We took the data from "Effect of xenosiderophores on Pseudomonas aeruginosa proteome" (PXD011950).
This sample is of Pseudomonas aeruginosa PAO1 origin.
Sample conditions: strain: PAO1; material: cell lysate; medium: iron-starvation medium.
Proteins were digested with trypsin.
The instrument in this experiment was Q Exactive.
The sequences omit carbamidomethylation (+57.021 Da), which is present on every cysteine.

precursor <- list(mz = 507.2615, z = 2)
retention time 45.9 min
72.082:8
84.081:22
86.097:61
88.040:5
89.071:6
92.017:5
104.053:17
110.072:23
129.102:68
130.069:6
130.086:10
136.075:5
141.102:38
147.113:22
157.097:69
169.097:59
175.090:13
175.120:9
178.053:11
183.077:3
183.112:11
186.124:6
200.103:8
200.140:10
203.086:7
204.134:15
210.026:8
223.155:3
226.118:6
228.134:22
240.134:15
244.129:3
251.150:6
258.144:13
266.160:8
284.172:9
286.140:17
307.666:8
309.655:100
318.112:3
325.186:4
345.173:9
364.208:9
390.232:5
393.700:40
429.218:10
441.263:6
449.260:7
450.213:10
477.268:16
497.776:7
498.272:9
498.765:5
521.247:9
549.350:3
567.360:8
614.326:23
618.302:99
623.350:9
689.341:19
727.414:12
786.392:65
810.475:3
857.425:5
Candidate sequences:
  GVAPAPAGMSR	0.99
PTMs: none
Chemical formula: C42H72N14O13S
Calculated monoisotopic mass: 1012.5124 Da
Matched intensity: 61%
Bonds covered: 7 of 10
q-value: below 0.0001
From protein: Pyochelin synthetase PchF (pchF, Q9HWG4)
Protein positions: 1501-1511
Precursor neutral mass: 1012.508 Da
Fragment annotation:
ion	m/z
y6++	309.655
y6	618.302
b2	157.097
a2	129.102
y8	786.392
int. AP	169.097
y8++	393.700
int. AP-CO	141.102
b3	228.134
y7	689.341
imm. M	104.053
int. APA	240.134
y9++	429.218
a3	200.140
y4	450.213
y5	521.247
y7++	345.173
y1	175.120
imm. V	72.082
int. PAG	226.118
y9	857.425
b4	325.186